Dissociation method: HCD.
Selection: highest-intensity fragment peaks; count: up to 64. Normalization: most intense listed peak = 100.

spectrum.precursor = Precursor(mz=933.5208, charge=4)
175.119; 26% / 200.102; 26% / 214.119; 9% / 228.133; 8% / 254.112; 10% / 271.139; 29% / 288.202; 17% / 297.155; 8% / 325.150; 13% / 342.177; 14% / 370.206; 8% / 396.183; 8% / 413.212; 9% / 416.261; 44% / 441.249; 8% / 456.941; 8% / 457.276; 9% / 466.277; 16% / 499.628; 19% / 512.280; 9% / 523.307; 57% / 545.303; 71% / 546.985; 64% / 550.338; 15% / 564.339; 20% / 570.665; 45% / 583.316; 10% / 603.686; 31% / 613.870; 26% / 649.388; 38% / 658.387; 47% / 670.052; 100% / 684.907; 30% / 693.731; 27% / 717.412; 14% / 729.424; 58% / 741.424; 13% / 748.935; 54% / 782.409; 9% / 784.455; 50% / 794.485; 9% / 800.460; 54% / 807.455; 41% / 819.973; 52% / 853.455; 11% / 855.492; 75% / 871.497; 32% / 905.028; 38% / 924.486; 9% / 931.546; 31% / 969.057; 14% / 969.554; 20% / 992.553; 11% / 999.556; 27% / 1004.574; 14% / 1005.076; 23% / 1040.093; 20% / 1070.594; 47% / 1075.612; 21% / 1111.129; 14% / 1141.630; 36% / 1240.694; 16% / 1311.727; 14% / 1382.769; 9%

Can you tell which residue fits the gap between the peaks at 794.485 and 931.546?
Observed difference: 137.061. Matching residue: histidine (H). Residue mass: 137.059.

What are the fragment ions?
- b_21+++, 670.052
- b_18++, 855.492
- y_4+, 545.303
- b_17+++, 546.985
- y_6+, 729.424
- b_16+++, 523.307
- b_15++, 748.935
- y_7+, 800.460
- b_17++, 819.973
- b_16++, 784.455
- y_5+, 658.387
- y_10+, 1070.594
- b_18+++, 570.665
- y_3+, 416.261
- b_26+++, 807.455
- b_13++, 649.388
- b_19++, 905.028
- y_11+, 1141.630
- y_8+, 871.497
- b_9+, 931.546
- b_19+++, 603.686
- b_14++, 684.907
- int. AAQ, 271.139
- y_9+, 999.556
- b_22+++, 693.731
- int. AQ, 200.102
- y_1+, 175.119
- b_12++, 613.870
- b_21++ isotope, 1005.076
- b_23++, 1075.612
- b_11++, 564.339
- b_20++ isotope, 969.554
- b_22++, 1040.093
- b_15+++, 499.628
- y_2+, 288.202
- b_9++, 466.277
- y_12+, 1240.694
- y_13+, 1311.727
- b_21++, 1004.574
- b_24++, 1111.129
- b_20++, 969.057
- b_23+++, 717.412
- int. AAQA, 342.177
- b_8+, 794.485
- y_14+, 1382.769
- b_9-H2O++, 457.276
- int. AAA, 214.119
- int. VQ, 228.133
- b_14+++, 456.941
- int. VAAQ, 370.206

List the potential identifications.
RLPVSLAGHPVVAAQAAAVQAAAAQAAVAAQAAALEQLR (0.99)

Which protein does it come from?
AT-rich interactive domain-containing protein 3A (ARID3A, Q99856), residues 412 to 450.

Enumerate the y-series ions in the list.
y1, y2, y3, y4, y5, y6, y7, y8, y9, y10, y11, y12, y13 and y14.